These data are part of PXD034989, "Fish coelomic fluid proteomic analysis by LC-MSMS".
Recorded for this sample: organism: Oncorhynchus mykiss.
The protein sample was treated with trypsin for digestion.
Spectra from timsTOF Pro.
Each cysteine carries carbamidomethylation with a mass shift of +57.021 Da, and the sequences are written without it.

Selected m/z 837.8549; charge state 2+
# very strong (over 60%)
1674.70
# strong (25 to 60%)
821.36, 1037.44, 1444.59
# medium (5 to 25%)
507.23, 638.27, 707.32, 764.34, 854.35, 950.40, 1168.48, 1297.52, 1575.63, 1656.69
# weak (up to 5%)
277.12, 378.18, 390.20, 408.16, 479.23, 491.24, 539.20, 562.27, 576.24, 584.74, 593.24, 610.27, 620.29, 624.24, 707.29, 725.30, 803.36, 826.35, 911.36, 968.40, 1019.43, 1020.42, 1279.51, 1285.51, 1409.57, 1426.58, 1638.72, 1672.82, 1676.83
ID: VMFEMSEGGSETQDK
Match probability: 0.99
Elemental formula: C68H107N17O28S2; Calculated mass: 1673.6913 Da; Mass error: +2.4 ppm; Explained intensity: 91%
Fragment matches:
390.20 → y3
491.24 → y4
620.29 → y5
707.32 → y6
764.34 → y7
821.36 → y8
950.40 → y9
1037.44 → y10
1168.48 → y11
584.74 → y11²⁺
1297.52 → y12
1444.59 → y13
1575.63 → y14
378.18 → b3
507.23 → b4
638.27 → b5
725.30 → b6
854.35 → b7
911.36 → b8
1285.51 → b12
803.36 → y8-H2O
1019.43 → y10-H2O
1020.42 → y10-NH3
1279.51 → y12-H2O
1426.58 → y13-H2O
707.29 → b6-H2O
479.23 → a4
610.27 → a5
826.35 → a7
1674.70 → parent
277.12 → FE internal
408.16 → MFE internal
539.20 → MFEM internal